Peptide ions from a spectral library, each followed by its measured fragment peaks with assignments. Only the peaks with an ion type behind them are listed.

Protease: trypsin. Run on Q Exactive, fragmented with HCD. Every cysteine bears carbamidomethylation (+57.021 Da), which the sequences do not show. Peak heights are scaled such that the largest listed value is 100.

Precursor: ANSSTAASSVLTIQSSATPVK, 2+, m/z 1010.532
147.113 6 y1
186.088 17 b2
202.082 4 int NS
255.109 4 b3-H2O
273.120 17 b3
342.141 13 b4-H2O
343.235 46 y3
443.190 5 b5-H2O
444.284 25 y4
497.305 3 y5-H2O
514.227 13 b6-H2O
515.213 15 b6-NH3
515.313 4 y5
532.236 11 b6
585.264 14 b7-H2O
586.255 13 b7-NH3
602.350 12 y6
603.271 12 b7
672.297 6 b8-H2O
673.287 6 b8-NH3
689.384 22 y7
759.331 3 b9-H2O
800.418 11 y8-NH3
817.442 37 y8
858.396 12 b10-H2O
859.388 4 b10-NH3
930.522 32 y9
1031.577 72 y10
1126.633 5 y11-H2O
1144.659 100 y11
1243.720 31 y12
1330.761 52 y13
1399.782 4 y14-H2O
1417.794 96 y14
1488.832 53 y15
1559.863 37 y16
1660.893 14 y17
Probability correct: 99%

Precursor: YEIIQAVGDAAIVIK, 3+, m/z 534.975
101.072 17 imm(Q)
129.103 26 y1-H2O
130.087 19 y1-NH3
136.076 34 imm(Y)
147.113 29 y1
260.198 16 y2
265.118 13 a2
293.113 38 b2
315.130 18 int GDAA
355.233 15 int IIQ
359.265 21 y3
406.196 35 b3
472.349 17 y4
519.283 17 b4
543.387 14 y5
614.426 20 y6
647.338 20 b5
718.375 31 b6
729.448 14 y7
786.472 100 y8
Probability correct: 99%

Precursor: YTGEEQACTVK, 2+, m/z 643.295
101.071 7 imm(Q)
102.056 9 imm(E)
129.103 13 y1-H2O
130.087 7 y1-NH3
131.082 2 int TG-CO
136.076 96 imm(Y)
141.066 2 int TG-H2O
147.113 23 y1
159.077 12 int TG
187.071 10 int GE
237.124 75 a2
246.182 5 y2
247.110 12 b2-H2O
258.109 2 int EQ
265.118 30 b2
288.119 10 int TGE
304.129 10 b3-H2O
347.230 10 y3
423.188 2 a4
451.188 3 b4
507.261 20 y4
561.762 6 y10²⁺
578.298 24 y5
634.286 6 parent-H2O²⁺
689.329 6 y6-NH3
706.356 21 y6
817.386 5 y7-H2O
835.400 36 y7
964.444 11 y8
1003.453 6 y9-H2O
1021.465 100 y9
1104.496 5 y10-H2O
1122.512 27 y10
Probability correct: 90%

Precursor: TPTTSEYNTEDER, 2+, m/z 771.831
136.075 4 imm(Y)
171.113 61 a2
175.118 19 y1
199.108 70 b2
203.102 5 int TT
217.081 6 int SE
282.145 20 b3-H2O
300.155 28 b3
304.162 81 y2
383.194 28 b4-H2O
401.205 8 b4
419.184 14 y3
470.223 5 b5-H2O
548.227 11 y4
599.258 12 b6-H2O
617.269 10 b6
649.283 21 y5
712.298 5 y12-H2O²⁺
721.310 52 y12²⁺
745.307 13 y6-H2O
762.825 38 parent-H2O²⁺
763.322 74 y6
926.387 71 y7
1055.433 48 y8
1124.435 6 y9-H2O
1142.459 100 y9
1225.487 5 y10-H2O
1243.508 90 y10
1344.560 70 y11
Probability correct: 99%